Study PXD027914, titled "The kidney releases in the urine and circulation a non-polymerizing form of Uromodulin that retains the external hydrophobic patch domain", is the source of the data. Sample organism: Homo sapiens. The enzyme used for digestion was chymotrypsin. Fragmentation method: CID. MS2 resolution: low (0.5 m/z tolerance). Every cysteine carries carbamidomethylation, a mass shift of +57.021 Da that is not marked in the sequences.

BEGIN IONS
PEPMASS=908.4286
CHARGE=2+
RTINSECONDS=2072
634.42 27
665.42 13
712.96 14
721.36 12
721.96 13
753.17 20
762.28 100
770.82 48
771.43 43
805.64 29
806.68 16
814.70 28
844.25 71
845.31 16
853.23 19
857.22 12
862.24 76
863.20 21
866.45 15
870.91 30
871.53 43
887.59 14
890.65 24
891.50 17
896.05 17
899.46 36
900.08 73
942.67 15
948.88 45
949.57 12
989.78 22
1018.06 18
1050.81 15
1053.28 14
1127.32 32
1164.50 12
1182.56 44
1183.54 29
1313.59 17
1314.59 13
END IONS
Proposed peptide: EHRLECGANDMKVSLG 99%
Chemical formula: C73H122N24O26S2
Bonds covered: 5 of 15
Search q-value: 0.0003
Protein's organism: Homo sapiens
Measured neutral mass: 1814.843 Da
Termini: one end was not made by the enzyme
Fragment matches: 634.42: y6 | 844.25: y15^2 | 665.42: b5 | 1182.56: b10 | 1313.59: b11 | 770.82: b13^2 | 1164.50: b10-18 | 899.46: parent-18^2 | 1183.54: b10 13C | 1314.59: b11 13C